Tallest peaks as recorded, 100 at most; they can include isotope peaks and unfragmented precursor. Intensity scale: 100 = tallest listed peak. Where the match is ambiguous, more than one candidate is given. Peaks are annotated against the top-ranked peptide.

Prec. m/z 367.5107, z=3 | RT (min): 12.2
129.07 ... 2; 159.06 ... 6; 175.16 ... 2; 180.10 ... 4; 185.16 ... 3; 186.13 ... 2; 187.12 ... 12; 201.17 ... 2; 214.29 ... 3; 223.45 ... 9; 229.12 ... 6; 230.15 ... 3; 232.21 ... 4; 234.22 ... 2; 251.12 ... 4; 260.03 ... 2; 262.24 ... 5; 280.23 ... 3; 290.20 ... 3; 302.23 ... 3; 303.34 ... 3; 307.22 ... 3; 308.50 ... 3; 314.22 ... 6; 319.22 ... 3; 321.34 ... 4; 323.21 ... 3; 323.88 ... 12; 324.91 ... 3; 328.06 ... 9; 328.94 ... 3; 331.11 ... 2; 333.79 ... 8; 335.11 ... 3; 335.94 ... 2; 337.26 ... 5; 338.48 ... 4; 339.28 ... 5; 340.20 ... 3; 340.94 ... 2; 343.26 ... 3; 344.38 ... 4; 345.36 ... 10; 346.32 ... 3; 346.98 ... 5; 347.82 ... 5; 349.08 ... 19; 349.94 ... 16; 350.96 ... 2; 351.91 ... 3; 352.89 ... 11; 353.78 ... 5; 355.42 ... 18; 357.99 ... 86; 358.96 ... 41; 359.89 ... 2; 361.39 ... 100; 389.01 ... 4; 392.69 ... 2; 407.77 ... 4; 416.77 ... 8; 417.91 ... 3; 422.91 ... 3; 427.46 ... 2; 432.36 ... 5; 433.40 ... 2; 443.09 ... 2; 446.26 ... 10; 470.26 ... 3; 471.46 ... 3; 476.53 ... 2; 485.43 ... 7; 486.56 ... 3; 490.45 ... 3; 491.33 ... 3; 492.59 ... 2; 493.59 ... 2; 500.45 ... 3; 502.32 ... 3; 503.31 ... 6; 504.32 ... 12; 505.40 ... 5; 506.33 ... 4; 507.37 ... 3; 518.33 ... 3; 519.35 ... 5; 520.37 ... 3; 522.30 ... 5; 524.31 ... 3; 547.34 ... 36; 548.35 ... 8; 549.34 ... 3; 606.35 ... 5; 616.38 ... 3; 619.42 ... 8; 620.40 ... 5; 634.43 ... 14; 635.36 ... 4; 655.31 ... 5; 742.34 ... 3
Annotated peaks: 175.16 -> y1 +R | 262.24 -> y2 +S | 446.26 -> y4 +SP | 634.43 -> y6 +GM | 251.12 -> b2 +LH | 524.31 -> b5 +DTG | 655.31 -> b6 +M | 328.06 -> b6++ | 742.34 -> b7 +S | 361.39 -> precursor-H2O+++ | 635.36 -> y6 isotope
Best candidate: LHDTGMSPSR
Match confidence: 0.90
Mods: none; Molecular formula: C44H73N15O16S; Precursor mass error: +2.0 ppm; Share of listed intensity explained: 22%; Bonds covered: 7 of 9; Residues the ladder does not order: L1-H2, D3-T4

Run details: Sample details: run type: fraction series; organism: Methanosaeta and Candidatus Velamenicoccus archaeovorus (enrichment culture); material: cells; medium: methanogenic medium with limonene as carbon source; fraction: gel slice 10. Proteolysis: trypsin. Fragmentation: CID; instrument: LTQ Orbitrap Velos. Low-resolution MS/MS; allow 0.5 m/z on fragment masses.